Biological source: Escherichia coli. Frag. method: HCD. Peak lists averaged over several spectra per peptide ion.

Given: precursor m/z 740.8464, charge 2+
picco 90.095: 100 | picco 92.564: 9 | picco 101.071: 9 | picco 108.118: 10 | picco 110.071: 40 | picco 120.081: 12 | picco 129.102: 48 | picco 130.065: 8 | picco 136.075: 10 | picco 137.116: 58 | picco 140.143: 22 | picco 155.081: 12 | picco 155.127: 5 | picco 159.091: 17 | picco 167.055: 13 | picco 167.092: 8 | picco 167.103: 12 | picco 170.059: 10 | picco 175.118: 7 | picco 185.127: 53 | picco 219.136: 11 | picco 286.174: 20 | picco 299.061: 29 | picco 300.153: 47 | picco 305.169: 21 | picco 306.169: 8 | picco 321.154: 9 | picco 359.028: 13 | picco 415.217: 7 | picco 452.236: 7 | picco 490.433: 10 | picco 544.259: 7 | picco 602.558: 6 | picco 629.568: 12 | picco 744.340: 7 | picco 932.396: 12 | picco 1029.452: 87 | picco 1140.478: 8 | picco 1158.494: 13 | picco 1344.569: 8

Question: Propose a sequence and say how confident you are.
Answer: K(+8.01)WEPGMAEEETR(+10.01) (0.99)

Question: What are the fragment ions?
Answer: [(1029.452, "y9"), (185.127, "y1"), (286.174, "y2"), (159.091, "immonium W"), (1158.494, "y10"), (932.396, "y8"), (306.169, "b2-NH3"), (1344.569, "y11"), (1140.478, "y10-H2O"), (452.236, "b3"), (544.259, "y4"), (744.340, "y6"), (415.217, "y3")]

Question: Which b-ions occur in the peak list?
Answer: b3.

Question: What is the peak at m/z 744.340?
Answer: The ion at m/z 744.340 is y6, corresponding to the last 6 residues (AEEETR), charge 1+.

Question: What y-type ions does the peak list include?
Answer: y1, y2, y3, y4, y6, y8, y9, y10 and y11.

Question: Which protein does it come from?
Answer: Phosphoadenosine 5'-phosphosulfate reductase (cysH, P17854), residues 220 to 231.